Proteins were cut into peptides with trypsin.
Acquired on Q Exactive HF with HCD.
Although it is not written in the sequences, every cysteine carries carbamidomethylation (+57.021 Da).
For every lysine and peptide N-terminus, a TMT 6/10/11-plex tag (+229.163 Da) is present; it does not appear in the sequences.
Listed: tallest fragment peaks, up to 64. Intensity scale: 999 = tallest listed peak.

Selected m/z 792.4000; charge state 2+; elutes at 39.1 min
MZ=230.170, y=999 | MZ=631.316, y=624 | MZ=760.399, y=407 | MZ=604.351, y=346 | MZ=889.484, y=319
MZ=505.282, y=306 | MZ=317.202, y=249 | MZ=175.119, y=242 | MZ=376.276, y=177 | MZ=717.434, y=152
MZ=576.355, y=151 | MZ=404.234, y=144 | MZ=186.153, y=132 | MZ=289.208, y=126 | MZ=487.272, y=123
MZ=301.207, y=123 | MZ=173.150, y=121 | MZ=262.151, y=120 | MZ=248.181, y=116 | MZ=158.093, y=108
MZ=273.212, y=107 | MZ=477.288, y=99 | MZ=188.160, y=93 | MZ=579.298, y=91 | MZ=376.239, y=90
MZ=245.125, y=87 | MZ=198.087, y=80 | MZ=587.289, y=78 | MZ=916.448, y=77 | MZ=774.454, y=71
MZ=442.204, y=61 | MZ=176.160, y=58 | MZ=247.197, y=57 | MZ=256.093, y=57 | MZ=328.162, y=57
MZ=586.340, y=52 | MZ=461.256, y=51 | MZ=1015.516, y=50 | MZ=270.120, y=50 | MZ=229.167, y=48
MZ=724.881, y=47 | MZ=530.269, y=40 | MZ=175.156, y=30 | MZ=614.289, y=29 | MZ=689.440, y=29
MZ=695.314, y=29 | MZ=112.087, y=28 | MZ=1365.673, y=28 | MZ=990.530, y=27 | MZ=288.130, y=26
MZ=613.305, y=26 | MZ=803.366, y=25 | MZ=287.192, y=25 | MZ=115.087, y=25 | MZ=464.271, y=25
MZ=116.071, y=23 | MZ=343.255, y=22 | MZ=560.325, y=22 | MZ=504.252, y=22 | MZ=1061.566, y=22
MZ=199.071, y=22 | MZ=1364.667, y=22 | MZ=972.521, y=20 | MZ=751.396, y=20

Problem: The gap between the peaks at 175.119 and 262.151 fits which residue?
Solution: The step is 87.032; serine (S) has residue mass 87.032 and matches it.

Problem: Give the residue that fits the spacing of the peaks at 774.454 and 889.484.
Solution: Difference 115.030, in line with aspartate (D) (residue mass 115.027).

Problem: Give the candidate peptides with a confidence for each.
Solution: SSTVLGDTANM[Oxidation]SR
Estimated confidence: 99%

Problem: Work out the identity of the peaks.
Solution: 112.087 = R-NH3 immonium; 158.093 = y1-NH3; 175.119 = y1; 230.170 = whole tag; 245.125 = y2-NH3; 262.151 = y2; 289.208 = a1; 317.202 = b1; 376.239 = a2; 404.234 = b2; 477.288 = a3; 487.272 = b3-H2O; 505.282 = b3; 530.269 = y5-CH4SO; 576.355 = a4; 586.340 = b4-H2O; 604.351 = b4; 631.316 = y6-CH4SO; 689.440 = a5; 695.314 = y6; 717.434 = b5; 760.399 = precursor-CH4SO++; 774.454 = b6; 803.366 = y8-CH4SO; 889.484 = b7; 916.448 = y9-CH4SO; 972.521 = b8-H2O; 990.530 = b8; 1015.516 = y10-CH4SO; 1061.566 = b9